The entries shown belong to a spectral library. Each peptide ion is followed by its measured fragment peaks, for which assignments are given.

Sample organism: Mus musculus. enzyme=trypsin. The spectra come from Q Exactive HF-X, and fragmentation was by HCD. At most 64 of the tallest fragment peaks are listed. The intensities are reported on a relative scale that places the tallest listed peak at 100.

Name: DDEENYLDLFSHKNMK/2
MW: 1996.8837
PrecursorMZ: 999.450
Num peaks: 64
147.113 18 y1
155.082 19
169.097 19
175.119 38
199.107 19
226.119 22
227.102 36
231.061 31 b2
242.149 15
246.155 15
284.123 14
317.193 33
340.189 14
356.142 13
360.105 33 b3
392.196 23 y3
410.277 15
446.236 30
469.231 16
489.145 15 b4
517.274 47
520.296 16 y4
558.268 26
586.777 13
588.310 52
603.189 17 b5
644.274 28
657.351 15 y5
659.349 50
678.821 34
744.383 26 y6
759.300 37
760.407 55
766.251 23 b6
791.867 29
848.410 16
884.917 15
889.435 45
891.452 29 y7
947.359 45
990.958 34
991.450 55
1004.537 24 y8
1005.533 28 y8+i
1075.458 39
1115.533 61
1119.563 30 y9
1120.563 47
1172.555 100
1232.650 26 y10
1233.649 44
1235.581 9
1243.580 31
1300.576 12
1321.565 11
1356.631 27
1357.631 39
1396.712 21
1413.608 10
1442.127 10
1510.748 17
1511.694 10
1644.680 12
1757.710 10
Conf.: confident